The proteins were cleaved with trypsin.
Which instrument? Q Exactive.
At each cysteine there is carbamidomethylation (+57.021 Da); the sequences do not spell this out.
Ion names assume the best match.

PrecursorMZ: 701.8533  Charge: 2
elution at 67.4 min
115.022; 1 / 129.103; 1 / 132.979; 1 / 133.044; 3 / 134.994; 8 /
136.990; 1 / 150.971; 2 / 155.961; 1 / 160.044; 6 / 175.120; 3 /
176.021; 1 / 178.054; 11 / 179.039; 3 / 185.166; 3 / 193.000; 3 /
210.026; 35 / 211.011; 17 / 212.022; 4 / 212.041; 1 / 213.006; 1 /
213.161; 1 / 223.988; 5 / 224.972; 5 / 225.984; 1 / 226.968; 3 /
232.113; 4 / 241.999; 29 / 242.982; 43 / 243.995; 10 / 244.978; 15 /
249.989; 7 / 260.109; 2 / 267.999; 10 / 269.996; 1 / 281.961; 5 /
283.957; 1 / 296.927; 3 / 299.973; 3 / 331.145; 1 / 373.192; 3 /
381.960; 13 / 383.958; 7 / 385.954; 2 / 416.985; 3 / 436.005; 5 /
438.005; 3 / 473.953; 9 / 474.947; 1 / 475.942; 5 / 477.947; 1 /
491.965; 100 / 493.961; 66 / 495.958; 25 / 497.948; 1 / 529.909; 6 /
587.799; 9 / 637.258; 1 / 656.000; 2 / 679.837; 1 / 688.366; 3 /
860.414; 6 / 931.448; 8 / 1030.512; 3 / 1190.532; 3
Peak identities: 133.044 -> imm C(cam) | 175.120 -> y1 | 185.166 -> a2 | 213.161 -> b2 | 373.192 -> b3 | 688.366 -> y6 | 860.414 -> y8 | 931.448 -> y9 | 1030.512 -> y10
Best match: IVCVAGN[Deamidated]SIESPR [60%]
Neutral mass: 1401.692 Da